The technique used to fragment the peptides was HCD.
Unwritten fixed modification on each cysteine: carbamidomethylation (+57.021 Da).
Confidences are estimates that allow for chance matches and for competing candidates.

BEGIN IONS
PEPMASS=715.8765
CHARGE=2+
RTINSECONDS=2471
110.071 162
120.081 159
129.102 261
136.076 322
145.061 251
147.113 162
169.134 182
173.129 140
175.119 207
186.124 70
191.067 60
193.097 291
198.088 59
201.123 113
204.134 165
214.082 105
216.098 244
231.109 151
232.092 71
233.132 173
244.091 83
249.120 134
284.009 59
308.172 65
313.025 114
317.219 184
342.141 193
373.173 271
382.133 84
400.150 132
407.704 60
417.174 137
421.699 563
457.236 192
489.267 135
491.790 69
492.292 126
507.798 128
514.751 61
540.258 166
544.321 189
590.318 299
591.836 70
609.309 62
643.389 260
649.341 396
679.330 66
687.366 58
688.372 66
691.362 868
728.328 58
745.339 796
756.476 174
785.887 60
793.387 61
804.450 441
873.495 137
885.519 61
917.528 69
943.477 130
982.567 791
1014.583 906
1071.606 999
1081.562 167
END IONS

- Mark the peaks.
  - y11, 1071.606
- y10, 1014.583
- y7, 691.362
- y8, 804.450
- y6, 590.318
- y1-H2O, 129.102
- b2, 145.061
- b4-H2O, 342.141
- y3, 317.219
- y2, 204.134
- y1, 147.113
- b5, 417.174
- y5, 489.267
- b5-NH3, 400.150
- y10^2, 507.798
- b3-H2O, 214.082
- b3, 232.092
- y2-H2O, 186.124
- y9, 917.528

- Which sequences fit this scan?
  {"SGSQGPLLTTGDLGK": 0.99}

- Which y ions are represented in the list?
  y1, y2, y3, y5, y6, y7, y8, y9, y10 and y11.

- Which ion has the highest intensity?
  m/z 1071.606 is y11: the last 11 residues (GPLLTTGDLGK), charge 1+.

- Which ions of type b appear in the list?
  b2, b3 and b5.

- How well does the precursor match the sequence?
  With a calculated m/z of 715.8779, the error comes to -2.0 ppm.